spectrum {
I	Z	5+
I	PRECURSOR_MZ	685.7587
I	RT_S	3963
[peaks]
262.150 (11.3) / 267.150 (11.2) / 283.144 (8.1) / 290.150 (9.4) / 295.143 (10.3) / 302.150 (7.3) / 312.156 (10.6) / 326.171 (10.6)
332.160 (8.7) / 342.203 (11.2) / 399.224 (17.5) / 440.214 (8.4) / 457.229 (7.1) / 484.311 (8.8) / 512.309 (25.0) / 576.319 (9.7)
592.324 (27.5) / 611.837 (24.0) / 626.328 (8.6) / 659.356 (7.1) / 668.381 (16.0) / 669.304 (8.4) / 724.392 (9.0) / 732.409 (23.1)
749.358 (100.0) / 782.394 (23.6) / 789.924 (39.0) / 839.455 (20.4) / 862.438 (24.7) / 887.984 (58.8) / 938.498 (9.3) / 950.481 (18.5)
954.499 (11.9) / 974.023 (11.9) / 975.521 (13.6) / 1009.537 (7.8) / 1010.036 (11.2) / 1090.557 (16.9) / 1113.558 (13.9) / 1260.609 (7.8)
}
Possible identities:
* LVEDPDLPAYFFAATPVDQLAELHLGSRPSR [very strong]
Formula: C156H238N40O47
Calculated monoisotopic mass: 3423.7463 Da
Intensity explained: 63%
Backbone bonds with an ion: 19 of 30
Precursor neutral mass: 3423.757 Da
Matched peaks: {"y16^2": 887.98, "y14^2": 789.92, "y16^3": 592.32, "y11^2": 611.84, "b7": 782.39, "y13^2": 732.41, "y15^2": 839.46, "b9": 950.48, "y12^2": 668.38, "b10": 1113.56, "y18^2": 974.02, "y2": 262.15, "y19^2 isotope": 1010.04, "b3": 342.20, "int FF-CO": 267.15, "int PDL": 326.17, "int PVD": 312.16, "int FF": 295.14, "y10^2": 576.32, "int FAA": 290.15, "y17^2": 938.50, "int PAY": 332.16, "int PVDQ": 440.21, "b6": 669.30, "y19^2": 1009.54, "b11": 1260.61, "y6": 659.36, "b4": 457.23}

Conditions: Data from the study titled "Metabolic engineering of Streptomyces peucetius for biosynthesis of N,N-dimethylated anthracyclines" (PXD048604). The sample material stems from Streptomyces peucetius subsp. caesius. Digested with trypsin. Instrument: Q Exactive HF (fragmentation by HCD).